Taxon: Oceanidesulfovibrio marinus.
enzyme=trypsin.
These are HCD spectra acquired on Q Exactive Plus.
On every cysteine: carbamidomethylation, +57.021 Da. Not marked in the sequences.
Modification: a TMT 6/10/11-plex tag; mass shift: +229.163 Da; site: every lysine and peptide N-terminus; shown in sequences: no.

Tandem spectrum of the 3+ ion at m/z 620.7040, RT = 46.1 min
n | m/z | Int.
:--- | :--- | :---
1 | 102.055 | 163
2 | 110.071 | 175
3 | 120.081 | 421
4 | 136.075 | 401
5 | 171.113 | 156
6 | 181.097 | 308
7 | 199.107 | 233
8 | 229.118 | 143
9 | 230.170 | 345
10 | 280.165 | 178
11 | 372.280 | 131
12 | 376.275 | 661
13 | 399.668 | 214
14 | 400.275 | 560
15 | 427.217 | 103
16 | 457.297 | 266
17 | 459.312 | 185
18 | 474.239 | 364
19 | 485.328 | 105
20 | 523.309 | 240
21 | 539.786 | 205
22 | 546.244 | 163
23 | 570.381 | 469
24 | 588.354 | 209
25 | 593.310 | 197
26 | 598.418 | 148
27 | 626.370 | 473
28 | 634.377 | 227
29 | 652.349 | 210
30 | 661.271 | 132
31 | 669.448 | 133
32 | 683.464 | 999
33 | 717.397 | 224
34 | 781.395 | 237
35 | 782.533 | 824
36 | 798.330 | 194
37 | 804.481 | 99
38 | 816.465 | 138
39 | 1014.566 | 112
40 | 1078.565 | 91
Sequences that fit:
1. NIILVPTVEEM(ox)K: 0.99
Modified residues: oxidation on M11
Molecular formula: C78[13C]8H148N16[15N]2O24S
Residues whose order the peaks leave open: N1-I2, P6-V8
Peak labels:
102.055: E immonium
230.170: whole tag
376.275: y1
427.217: int PTVE
457.297: b2
459.312: y2-CH4SO
523.309: y2
539.786: y7^2+
570.381: b3
588.354: y3-CH4SO
652.349: y3
683.464: b4
717.397: y4-CH4SO
781.395: y4
782.533: b5
816.465: y5-CH4SO
1014.566: y7-CH4SO
1078.565: y7
Likely interfering peptide: GLPELDGLNRPVLFYGETVHDNCPR/5 at m/z 620.32, with b2 400.275, y4 546.244, b4 626.370, y5 661.271, y6 798.330